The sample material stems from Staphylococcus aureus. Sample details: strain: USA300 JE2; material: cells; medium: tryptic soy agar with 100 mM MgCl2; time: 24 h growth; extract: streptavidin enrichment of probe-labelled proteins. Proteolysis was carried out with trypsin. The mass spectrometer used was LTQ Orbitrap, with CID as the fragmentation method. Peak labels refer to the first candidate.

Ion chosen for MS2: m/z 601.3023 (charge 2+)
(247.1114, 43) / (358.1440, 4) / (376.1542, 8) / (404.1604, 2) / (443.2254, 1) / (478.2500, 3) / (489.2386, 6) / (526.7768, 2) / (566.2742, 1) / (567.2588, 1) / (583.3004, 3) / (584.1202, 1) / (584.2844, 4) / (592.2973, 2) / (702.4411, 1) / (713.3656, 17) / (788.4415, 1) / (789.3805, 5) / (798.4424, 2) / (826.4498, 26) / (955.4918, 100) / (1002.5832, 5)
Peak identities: 247.1114 (y2), 358.1440 (y3-H2O), 376.1542 (y3), 404.1604 (b3), 478.2500 (b8++), 489.2386 (y4), 526.7768 (b9++), 592.2973 (parent-H2O++), 713.3656 (b6), 798.4424 (y7), 826.4498 (b7), 955.4918 (b8)
Top candidate: KC[Carbamidomethyl]DPVILEPM
Confidence: almost certain
Elemental formula: C52H88N12O16S2 | Theoretical neutral mass: 1200.5883 Da | Error: +1.5 ppm | Measured neutral mass: 1200.590 Da | Peptide ends: one end was not made by the enzyme | Order not shown by the fragments: K1-D3, P4-I6